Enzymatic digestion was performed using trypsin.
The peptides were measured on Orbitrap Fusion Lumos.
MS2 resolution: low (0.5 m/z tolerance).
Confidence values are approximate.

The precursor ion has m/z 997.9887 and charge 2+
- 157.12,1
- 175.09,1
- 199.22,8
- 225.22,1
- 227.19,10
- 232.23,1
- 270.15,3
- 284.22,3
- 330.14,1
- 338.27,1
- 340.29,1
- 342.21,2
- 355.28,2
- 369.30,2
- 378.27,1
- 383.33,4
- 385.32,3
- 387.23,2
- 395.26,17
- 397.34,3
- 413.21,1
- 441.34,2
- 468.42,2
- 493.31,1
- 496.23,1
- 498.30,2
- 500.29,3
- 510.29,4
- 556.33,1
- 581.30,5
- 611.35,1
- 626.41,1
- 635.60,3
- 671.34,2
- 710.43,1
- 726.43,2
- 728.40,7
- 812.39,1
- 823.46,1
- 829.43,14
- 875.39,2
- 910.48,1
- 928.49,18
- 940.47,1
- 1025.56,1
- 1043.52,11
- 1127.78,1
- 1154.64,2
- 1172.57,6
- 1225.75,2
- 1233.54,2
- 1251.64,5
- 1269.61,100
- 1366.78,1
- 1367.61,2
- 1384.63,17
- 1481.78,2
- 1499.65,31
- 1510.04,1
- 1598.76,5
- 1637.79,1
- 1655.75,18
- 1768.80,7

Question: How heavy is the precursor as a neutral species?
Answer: 1993.963 Da, from (m/z − 1.00728) × 2.

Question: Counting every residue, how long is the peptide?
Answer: Peptide length = 18 residues.

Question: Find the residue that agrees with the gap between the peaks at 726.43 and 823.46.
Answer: For a gap of 97.03, the match is proline (P), with residue mass 97.05.

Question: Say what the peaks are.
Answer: 232.23: y2 +GR | 395.26: y3 +Y | 510.29: y4 +D | 581.30: y5 +A | 728.40: y6 +F | 829.43: y7 +T | 928.49: y8 +V | 1043.52: y9 +D | 1172.57: y10 +E | 1269.61: y11 +P | 635.60: y11++ | 1384.63: y12 +D | 1499.65: y13 +D | 1598.76: y14 +V | 1655.75: y15 +G | 1768.80: y16 +L | 227.19: b2 +IL | 340.29: b3 +L | 397.34: b4 +G | 726.43: b7 +VDD | 823.46: b8 +P | 1154.64: y10-H2O | 1251.64: y11-H2O | 1367.61: y12-NH3 | 1481.78: y13-H2O | 1637.79: y15-H2O | 199.22: a2 | 468.42: a5

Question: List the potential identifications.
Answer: ILLGVDDPEDVTFADYGR
Estimated confidence: 0.99
Competing matches: n/a